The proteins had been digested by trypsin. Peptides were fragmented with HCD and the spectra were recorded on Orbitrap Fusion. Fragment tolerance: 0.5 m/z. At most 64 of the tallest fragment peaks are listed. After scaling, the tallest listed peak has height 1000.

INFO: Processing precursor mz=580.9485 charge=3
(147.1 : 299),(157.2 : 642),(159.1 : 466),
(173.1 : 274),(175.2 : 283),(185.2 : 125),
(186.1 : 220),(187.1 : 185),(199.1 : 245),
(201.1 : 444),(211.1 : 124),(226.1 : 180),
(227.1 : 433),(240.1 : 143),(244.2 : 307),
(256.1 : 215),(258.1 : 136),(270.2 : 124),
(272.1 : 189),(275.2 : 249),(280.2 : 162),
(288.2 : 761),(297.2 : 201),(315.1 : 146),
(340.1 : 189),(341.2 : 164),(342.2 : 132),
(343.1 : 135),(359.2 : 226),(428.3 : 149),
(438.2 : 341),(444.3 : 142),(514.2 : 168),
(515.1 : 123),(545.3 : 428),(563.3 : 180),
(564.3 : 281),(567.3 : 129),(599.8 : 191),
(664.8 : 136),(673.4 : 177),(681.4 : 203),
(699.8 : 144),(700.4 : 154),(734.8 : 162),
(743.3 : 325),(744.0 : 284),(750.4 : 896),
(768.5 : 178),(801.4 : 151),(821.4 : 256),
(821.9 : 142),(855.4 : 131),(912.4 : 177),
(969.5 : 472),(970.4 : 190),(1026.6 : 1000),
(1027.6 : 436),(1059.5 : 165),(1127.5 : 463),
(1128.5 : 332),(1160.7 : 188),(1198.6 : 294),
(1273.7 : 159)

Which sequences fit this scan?
VGVSAEATGGGSSNEYKK
Match confidence: high

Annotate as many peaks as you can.
147.1 [y1+], 275.2 [y2+], 438.2 [y3+], 567.3 [y4+], 681.4 [y5+], 768.5 [y6+], 855.4 [y7+], 428.3 [y7++], 912.4 [y8+], 969.5 [y9+], 1026.6 [y10+], 514.2 [y10++], 1127.5 [y11+], 564.3 [y11++], 1198.6 [y12+], 599.8 [y12++], 699.8 [y14++], 743.3 [y15++], 821.4 [y17++], 157.2 [b2+], 256.1 [b3+], 750.4 [y6-H2O+], 343.1 [b4+ or y10+++], 970.4 [y9+ 13C], 1027.6 [y10+ 13C], 1128.5 [y11+ 13C]

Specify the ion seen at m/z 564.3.
m/z 564.3, ion y11++, the last 11 residues (TGGGSSNEYKK), charge 2+.

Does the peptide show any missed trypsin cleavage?
Yes, 1: after K17.

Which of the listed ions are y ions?
y1, y2, y3, y4, y5, y6, y7, y8, y9, y10, y11, y12, y14, y15 and y17.